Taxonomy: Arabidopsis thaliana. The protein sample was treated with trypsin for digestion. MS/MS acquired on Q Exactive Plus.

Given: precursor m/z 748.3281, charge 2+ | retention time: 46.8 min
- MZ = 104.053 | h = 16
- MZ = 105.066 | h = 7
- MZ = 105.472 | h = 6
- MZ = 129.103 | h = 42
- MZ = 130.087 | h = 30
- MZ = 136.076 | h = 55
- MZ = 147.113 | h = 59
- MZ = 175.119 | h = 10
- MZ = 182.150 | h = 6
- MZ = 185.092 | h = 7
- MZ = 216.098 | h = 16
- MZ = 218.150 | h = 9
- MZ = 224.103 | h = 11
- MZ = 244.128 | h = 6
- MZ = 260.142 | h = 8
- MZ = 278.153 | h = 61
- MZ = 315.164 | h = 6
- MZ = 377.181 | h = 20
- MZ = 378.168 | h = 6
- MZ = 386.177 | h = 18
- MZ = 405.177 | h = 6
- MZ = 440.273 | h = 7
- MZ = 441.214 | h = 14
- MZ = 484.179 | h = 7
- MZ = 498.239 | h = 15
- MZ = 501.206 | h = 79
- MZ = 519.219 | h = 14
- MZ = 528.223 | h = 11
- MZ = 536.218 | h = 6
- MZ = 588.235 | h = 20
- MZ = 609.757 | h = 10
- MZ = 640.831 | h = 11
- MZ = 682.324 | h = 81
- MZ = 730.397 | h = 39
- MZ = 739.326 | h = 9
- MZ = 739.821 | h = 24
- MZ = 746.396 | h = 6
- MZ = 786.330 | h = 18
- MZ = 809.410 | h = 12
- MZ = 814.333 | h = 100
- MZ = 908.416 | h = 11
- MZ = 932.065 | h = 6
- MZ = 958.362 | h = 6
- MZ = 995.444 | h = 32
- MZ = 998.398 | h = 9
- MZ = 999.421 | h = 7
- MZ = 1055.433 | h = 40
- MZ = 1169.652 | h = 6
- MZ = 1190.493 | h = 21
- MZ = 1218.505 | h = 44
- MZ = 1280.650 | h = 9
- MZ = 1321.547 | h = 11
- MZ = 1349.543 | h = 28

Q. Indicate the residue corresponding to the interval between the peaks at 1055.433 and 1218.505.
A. The separation is 163.072, consistent with tyrosine (Y) at residue mass 163.063.

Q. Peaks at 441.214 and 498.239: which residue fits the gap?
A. Observed 57.025, residue mass 57.021, matched to glycine (G).

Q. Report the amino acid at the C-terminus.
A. The residue is lysine (K).

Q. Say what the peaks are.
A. 147.113 is y_1 | 278.153 is y_2 | 441.214 is y_3 | 498.239 is y_4 | 682.324 is y_6 | 908.416 is y_8 | 995.444 is y_9 | 386.177 is b_3 | 501.206 is b_4 | 588.235 is b_5 | 814.333 is b_7 | 1055.433 is b_10 | 528.223 is b_10 2+ | 1218.505 is b_11 | 609.757 is b_11 2+ | 1349.543 is b_12 | 129.103 is y_1-H2O | 130.087 is y_1-NH3 | 260.142 is y_2-H2O | 1321.547 is y_12-H2O | 484.179 is b_4-NH3 | 519.219 is b_10-H2O 2+ | 739.326 is p-H2O 2+ | 739.821 is p-NH3 2+ | 185.092 is internal SP | 405.177 is internal PSGY | 536.218 is internal PSGYM | 104.053 is immonium M | 136.076 is immonium Y

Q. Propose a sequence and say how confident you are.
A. RNDDSPEPSGYMK
Assignment confidence: 99%
Could also be: none

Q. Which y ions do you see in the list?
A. y1, y2, y3, y4, y6, y8 and y9.